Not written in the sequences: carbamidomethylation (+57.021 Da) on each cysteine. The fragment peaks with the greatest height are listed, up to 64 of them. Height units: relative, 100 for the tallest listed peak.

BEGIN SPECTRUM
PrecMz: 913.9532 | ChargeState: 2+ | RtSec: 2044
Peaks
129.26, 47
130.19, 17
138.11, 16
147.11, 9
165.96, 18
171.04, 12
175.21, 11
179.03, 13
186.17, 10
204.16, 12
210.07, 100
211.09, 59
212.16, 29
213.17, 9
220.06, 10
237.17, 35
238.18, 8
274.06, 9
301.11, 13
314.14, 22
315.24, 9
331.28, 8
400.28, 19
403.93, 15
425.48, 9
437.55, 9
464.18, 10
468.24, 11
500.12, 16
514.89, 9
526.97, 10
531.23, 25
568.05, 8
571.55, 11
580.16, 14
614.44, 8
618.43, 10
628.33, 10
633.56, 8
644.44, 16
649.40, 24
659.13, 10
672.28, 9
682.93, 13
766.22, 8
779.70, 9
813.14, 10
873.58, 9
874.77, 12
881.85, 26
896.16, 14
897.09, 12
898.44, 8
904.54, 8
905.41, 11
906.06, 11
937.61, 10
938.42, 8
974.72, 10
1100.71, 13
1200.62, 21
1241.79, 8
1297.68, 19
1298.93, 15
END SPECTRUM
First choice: DGKVDIVYGNWNGPHR, probability 90%
PTMs: none
Formula: C81H119N25O24
Calculated mass: 1825.8860 Da
Mass error: +3.2 ppm
Bond coverage: 8 of 15
Protein match: Cartilage acidic protein 1 (CRTAC1, Q9NQ79)
Location: 303-318
Identified fragments:
| m/z | ion |
|---|---|
| 175.21 | y1 |
| 301.11 | b3 |
| 400.28 | b4 |
| 580.16 | y5 |
| 628.33 | b6 |
| 766.22 | y6 |
| 937.61 | y8 |
| 1100.71 | y9 |

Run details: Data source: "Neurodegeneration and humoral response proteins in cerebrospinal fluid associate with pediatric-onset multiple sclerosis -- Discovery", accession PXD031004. Sampled organism(s): Homo sapiens. Conditions of this sample: material: cerebrospinal fluid; time: first demyelinating attack. Digestion: trypsin. Instrument: Orbitrap Fusion. Fragments were measured at unit resolution, so match them within 0.5 m/z.